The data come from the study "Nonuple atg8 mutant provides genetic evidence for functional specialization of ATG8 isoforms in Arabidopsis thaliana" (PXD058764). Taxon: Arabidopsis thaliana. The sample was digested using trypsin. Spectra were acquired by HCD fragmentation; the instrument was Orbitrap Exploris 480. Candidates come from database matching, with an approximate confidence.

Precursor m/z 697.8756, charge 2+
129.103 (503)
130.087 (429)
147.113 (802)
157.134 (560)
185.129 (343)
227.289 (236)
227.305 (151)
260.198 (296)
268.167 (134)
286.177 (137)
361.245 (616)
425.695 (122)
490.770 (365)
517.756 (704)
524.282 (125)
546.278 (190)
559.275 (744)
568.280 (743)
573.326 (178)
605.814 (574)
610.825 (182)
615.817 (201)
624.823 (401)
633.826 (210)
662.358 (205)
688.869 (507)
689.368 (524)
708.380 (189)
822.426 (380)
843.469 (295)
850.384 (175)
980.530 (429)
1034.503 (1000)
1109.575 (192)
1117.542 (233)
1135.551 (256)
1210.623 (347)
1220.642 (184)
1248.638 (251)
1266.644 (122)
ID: ALTEHRNPDTLK
Reliability: very high, 99%
Modified residues: none; Chemical formula: C59H99N19O20; Calculated mass: 1393.7314 Da; Error: +3.8 ppm; Bond coverage: 10 of 11; Observed mass: 1393.737 Da; Residues whose order the peaks leave open: P8-D9
Peaks accounted for: 129.103 (y1-H2O); 130.087 (y1-NH3); 147.113 (y1); 157.134 (a2); 185.129 (b2); 260.198 (y2); 268.167 (b3-H2O); 286.177 (b3); 361.245 (y3); 490.770 (y8(2+)); 517.756 (b9(2+)); 559.275 (b10-H2O(2+)); 568.280 (b10(2+)); 573.326 (y5); 605.814 (y10(2+)); 615.817 (b11-H2O(2+)); 624.823 (b11(2+)); 662.358 (y11(2+)); 688.869 (precursor-H2O(2+)); 689.368 (precursor-NH3(2+)); 708.380 (b6); 822.426 (b7); 843.469 (y7); 980.530 (y8); 1034.503 (b9); 1109.575 (y9); 1117.542 (b10-H2O); 1135.551 (b10); 1210.623 (y10); 1220.642 (a11); 1248.638 (b11)